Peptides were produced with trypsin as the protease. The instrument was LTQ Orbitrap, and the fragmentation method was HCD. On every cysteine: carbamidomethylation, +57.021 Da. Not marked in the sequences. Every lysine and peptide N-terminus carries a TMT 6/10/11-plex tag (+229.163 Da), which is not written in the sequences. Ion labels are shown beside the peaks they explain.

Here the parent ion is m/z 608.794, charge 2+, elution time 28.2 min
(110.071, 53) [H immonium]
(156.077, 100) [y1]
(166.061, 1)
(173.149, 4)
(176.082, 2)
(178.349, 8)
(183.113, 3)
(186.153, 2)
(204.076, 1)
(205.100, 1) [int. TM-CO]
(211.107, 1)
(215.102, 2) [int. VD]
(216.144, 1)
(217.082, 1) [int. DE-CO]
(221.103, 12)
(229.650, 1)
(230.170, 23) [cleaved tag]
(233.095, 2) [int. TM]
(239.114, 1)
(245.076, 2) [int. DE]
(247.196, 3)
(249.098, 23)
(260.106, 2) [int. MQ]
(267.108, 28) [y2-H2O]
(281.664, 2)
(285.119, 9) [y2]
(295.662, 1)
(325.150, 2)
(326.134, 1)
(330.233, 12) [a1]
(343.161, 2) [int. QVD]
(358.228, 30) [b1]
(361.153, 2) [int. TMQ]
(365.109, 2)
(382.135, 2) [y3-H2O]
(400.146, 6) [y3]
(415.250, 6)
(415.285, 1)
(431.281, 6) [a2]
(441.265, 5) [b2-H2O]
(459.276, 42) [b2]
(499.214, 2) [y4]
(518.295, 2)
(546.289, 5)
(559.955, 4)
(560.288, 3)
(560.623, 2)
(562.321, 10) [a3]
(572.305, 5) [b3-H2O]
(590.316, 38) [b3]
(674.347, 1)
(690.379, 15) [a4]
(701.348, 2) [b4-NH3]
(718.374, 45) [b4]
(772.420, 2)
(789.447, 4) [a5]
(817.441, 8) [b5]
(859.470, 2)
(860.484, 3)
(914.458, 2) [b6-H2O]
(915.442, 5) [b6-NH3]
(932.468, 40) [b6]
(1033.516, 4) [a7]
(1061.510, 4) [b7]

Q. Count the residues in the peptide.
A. 8 amino acid residues.

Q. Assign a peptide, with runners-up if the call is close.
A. QTMQVDEH
Probability correct: 99%
Lower-ranked matches: none

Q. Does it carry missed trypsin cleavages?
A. None present.

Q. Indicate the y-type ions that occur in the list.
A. y1, y2, y3 and y4.

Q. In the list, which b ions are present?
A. b1, b2, b3, b4, b5, b6 and b7.

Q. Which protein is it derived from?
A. 3-ketoacyl-CoA thiolase, mitochondrial (ACAA2, P42765, Homo sapiens), residues 215 to 222 (other genes whose proteins hold it: 1).